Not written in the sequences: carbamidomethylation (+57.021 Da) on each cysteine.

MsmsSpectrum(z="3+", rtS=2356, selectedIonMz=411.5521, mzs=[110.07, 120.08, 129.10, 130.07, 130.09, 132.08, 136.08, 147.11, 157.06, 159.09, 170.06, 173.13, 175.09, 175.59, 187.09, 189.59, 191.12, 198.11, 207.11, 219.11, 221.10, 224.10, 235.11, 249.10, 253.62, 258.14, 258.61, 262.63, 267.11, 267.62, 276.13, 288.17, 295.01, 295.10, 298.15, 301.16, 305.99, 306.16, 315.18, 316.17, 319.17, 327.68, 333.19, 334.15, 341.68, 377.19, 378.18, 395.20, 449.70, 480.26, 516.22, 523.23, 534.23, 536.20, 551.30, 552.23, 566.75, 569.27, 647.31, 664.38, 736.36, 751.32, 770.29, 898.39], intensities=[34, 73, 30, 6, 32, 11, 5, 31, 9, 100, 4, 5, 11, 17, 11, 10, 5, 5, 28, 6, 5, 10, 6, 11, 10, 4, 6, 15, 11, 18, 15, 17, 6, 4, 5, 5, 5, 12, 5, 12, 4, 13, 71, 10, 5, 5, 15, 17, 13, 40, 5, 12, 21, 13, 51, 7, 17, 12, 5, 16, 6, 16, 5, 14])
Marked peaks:
imm W	159.09
imm F	120.08
y2	333.19
y4	551.30
y3	480.26
imm H	110.07
y1-NH3	130.09
y1	147.11
y1-H2O	129.10
b3	395.20
y5	664.38
b5-H2O^2	276.13
b3-NH3	378.18
y2-NH3	316.17
b5	569.27
internal FW-CO	306.16
internal EH	267.11
internal EH-H2O	249.10
internal FW	334.15
b3-NH3^2	189.59
b7-NH3	736.36
internal AF	219.11
internal AF-CO	191.12
b3^2	198.11
b6^2	341.68
y2-H2O	315.18
b7^2	377.19
b2	258.14
Proposed sequence: KEHSSLAFWK
Estimated confidence: 99%
Alternative assignments: none
Mods: none
Elemental formula: C58H85N15O15
Calculated mass: 1231.6350 Da
Mass error: -0.4 ppm
Matched intensity: 64%
Organism: Homo sapiens
Measured neutral mass: 1231.634 Da
Order not fixed by the main ion series: K1-E2

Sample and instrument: The sample material stems from Homo sapiens. Fragmentation was carried out by HCD.